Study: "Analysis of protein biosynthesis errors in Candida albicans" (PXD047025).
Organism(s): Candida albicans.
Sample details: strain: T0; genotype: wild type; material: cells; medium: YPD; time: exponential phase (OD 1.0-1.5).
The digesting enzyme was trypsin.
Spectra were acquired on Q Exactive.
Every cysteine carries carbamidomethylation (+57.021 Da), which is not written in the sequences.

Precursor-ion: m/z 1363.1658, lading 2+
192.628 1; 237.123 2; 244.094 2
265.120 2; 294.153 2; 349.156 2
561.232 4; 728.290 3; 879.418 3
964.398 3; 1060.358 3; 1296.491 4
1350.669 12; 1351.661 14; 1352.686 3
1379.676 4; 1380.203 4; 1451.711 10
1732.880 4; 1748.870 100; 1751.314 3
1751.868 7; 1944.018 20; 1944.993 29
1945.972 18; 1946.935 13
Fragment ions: 1748.870: y15; 1944.993: y17; 1351.661: y11 M+1; 1350.669: y11; 1451.711: y12; 1732.880: b16; 561.232: b5-H2O; 879.418: y7; 265.120: b2; 244.094: int(NE); 237.123: a2
Ranked matches: {"TYANETTPVPSITPLFNGANWFER": "highly likely"}
Molecular formula: C125H181N31O38
Error: -0.5 ppm
Bonds covered: 7 of 23
Neutral mass: 2724.317 Da
Order not shown by the fragments: T1-Y2, A3-T7, P8-V9, P10-I12, P14-F16, G18-R24